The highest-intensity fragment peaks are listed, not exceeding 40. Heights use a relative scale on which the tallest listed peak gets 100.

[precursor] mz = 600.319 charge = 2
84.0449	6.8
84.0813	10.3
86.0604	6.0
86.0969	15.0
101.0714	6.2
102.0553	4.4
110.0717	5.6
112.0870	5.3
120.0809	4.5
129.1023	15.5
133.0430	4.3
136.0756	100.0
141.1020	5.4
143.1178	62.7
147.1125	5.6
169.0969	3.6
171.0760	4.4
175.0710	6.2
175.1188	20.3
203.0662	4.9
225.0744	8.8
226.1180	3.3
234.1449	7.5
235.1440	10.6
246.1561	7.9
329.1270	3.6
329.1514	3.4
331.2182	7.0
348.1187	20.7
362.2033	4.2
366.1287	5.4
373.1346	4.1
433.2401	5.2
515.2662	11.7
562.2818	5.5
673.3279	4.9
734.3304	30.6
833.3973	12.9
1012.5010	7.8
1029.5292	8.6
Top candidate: [Carbamidomethyl]-IPAC[Carbamidomethyl]IAGERR
How sure: low
Other possibilities: none
Labelled peaks: 84.0449 is immonium E-18, 86.0969 is immonium L/I, 102.0553 is immonium E, 112.0870 is immonium R-17, 133.0430 is immonium C(cam), 143.1178 is a1, 175.1188 is y1, 329.1270 is int PAC[Carbamidomethyl], 331.2182 is y2, 515.2662 is y9^2, 1012.5010 is y9-17, 1029.5292 is y9

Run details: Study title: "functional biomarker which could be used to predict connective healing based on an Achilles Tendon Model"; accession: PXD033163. The sample derives from Homo sapiens. Sample details: material: Achilles tendon biopsy; clinical group: acute Achilles tendon rupture; method: C18 nanoLC, Q Exactive HF, data-dependent HCD. Proteolytic enzyme: trypsin. Fragment ions were generated by HCD.